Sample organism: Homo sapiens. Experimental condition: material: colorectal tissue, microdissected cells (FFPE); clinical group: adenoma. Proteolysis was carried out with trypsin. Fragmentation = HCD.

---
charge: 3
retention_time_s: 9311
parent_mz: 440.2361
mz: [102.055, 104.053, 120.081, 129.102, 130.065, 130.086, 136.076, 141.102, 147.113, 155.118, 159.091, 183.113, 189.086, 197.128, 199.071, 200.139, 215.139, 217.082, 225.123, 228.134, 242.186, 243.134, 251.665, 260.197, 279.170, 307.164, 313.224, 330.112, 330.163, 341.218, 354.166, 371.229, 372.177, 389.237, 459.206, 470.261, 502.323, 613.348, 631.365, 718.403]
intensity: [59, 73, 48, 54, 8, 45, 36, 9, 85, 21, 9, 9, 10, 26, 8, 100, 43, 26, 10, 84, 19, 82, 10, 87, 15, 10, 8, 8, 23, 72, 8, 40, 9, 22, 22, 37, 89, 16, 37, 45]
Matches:
1) NLIEMSELEIK, 0.99
Modified residues: none
Monoisotopic mass: 1317.6850 Da
Matched intensity: 85%
Protein: Sorting nexin-5 (SNX5, Q9Y5X3)
Location: 375-385
Measured neutral mass: 1317.686 Da
Order taken from the database: N1-L2
Interpreted peaks: 200.139 [a2], 502.323 [y4], 260.197 [y2], 147.113 [y1], 228.134 [b2], 243.134 [int IE], 104.053 [immonium M], 341.218 [b3], 102.055 [immonium E], 129.102 [y1-H2O], 718.403 [y6], 130.086 [y1-NH3], 215.139 [int IE-CO], 371.229 [y3-H2O], 470.261 [b4], 631.365 [y5], 217.082 [int SE], 330.163 [int SEL], 459.206 [int SELE], 389.237 [y3], 242.186 [y2-H2O], 251.665 [y4 2+], 225.123 [int IE-H2O], 189.086 [int SE-CO], 372.177 [int ELE], 354.166 [int ELE-H2O], 199.071 [int SE-H2O], 313.224 [a3]